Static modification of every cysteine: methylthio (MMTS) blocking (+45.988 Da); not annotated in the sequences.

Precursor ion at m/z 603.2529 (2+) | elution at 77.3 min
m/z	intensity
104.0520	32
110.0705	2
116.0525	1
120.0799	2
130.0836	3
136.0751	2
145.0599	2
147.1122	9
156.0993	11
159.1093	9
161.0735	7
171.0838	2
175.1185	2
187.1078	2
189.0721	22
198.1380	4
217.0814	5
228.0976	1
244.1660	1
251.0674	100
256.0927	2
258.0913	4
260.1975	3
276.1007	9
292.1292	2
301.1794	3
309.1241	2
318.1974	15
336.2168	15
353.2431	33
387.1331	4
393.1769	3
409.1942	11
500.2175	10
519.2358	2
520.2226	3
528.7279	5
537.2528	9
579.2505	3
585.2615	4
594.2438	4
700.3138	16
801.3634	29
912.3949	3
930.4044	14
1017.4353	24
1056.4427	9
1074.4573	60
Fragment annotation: y1 at 147.1122, y2 at 260.1975, y3 at 409.1942, y4 at 537.2528, y5 at 700.3138, y6 at 801.3634, y7 at 930.4044, y8 at 1017.4353, y9 at 1074.4573, b2 at 189.0721, b3 at 276.1007, y4-NH3 at 520.2226, y7-H2O at 912.3949, y8-H2O 2+ at 500.2175, y9-H2O at 1056.4427, y9-H2O 2+ at 528.7279, b3-H2O at 258.0913, b4-H2O at 387.1331, a2 at 161.0735, p-H2O 2+ at 594.2438, internal-GS at 145.0599, internal-SE at 217.0814, internal-YQ at 292.1292, internal-TYQ at 393.1769, Imm-M at 104.0520, Imm-Y at 136.0751
Match: MGSETYQCLK (secure)
Elemental formula: C49H80N12O17S3
Matched intensity: 58%
Species: Heligmosomoides polygyrus
Observed mass: 1204.491 Da
Order taken from the database: none

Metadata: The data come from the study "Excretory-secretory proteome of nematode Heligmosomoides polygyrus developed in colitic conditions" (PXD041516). The specimen is from Heligmosomoides polygyrus bakeri. Recorded for this sample: material: excretory-secretory products; time: L4 stage (6 days post infection). The digest was prepared with trypsin. What were the spectra measured on? LTQ Orbitrap Elite.